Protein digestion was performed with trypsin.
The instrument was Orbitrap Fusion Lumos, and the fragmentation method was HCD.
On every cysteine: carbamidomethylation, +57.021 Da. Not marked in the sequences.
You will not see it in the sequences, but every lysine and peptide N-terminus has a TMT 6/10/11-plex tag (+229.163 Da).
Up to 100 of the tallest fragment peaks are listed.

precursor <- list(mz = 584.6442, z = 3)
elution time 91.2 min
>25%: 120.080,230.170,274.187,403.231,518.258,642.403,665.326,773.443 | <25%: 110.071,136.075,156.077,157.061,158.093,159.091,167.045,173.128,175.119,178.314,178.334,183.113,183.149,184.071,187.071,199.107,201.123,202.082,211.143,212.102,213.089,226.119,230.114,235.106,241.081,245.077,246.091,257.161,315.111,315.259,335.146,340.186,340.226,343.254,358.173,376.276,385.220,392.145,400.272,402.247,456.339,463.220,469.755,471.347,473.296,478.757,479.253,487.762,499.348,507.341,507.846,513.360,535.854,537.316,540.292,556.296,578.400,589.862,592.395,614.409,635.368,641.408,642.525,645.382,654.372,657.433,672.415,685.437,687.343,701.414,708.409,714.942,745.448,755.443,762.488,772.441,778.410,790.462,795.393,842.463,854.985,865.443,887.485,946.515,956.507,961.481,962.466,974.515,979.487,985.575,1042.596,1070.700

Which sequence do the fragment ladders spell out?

Precursor: m/z 584.6442; charge: 3+; neutral mass: 1750.911 Da.

y-ion series, C-terminus onward, starting at 19.018 (water plus a proton):
y1 175.119: +156.101 = R
y2 274.187: +99.068 = V
y3 403.231: +129.044 = E
y4 518.258: +115.027 = D
y5 665.326: +147.068 = F
y6 778.410: +113.084 = L/I
y7 865.443: +87.033 = S
y8 979.487: +114.044 = N
MH+ exceeds the last y ion by 772.43, corresponding to unidentified residues

The b series goes from the N-terminus, and its starting value is a proton (1.007):
b1 343.254: +342.247 = L/I with the terminal +229.16
b2 456.339: +113.085 = L/I
b3 513.360: +57.021 = G
b4 642.403: +129.043 = E
b5 773.443: +131.040 = M
b6 887.485: +114.042 = N
b7 974.515: +87.030 = S

The matched peptide reads LIGEMNSLFDEVR and has a calculated mass of 1750.913 Da. The steps do not tell L from I, so the letters chosen there are not shown by the ladders.

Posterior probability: 99%
Peak identities: [(120.080, "imm F"), (158.093, "y1-NH3+"), (173.128, "internal-SL-CO"), (175.119, "y1+"), (183.113, "internal-SL-H2O"), (184.071, "internal-NS-H2O"), (187.071, "internal-GE"), (201.123, "internal-SL"), (202.082, "internal-NS"), (230.170, "intact tag"), (245.077, "internal-DE"), (246.091, "internal-MN"), (257.161, "y2-NH3+"), (274.187, "y2+"), (315.259, "a1+"), (343.254, "b1+"), (385.220, "y3-H2O+"), (392.145, "internal-FDE"), (403.231, "y3+"), (456.339, "b2+"), (463.220, "internal-SLFD"), (513.360, "b3+"), (518.258, "y4+"), (614.409, "a4+"), (642.403, "b4+"), (665.326, "y5+"), (745.448, "a5+"), (773.443, "b5+"), (778.410, "y6+"), (865.443, "y7+"), (887.485, "b6+"), (956.507, "b7-H2O+"), (961.481, "y8-H2O+"), (962.466, "y8-NH3+"), (974.515, "b7+"), (979.487, "y8+")]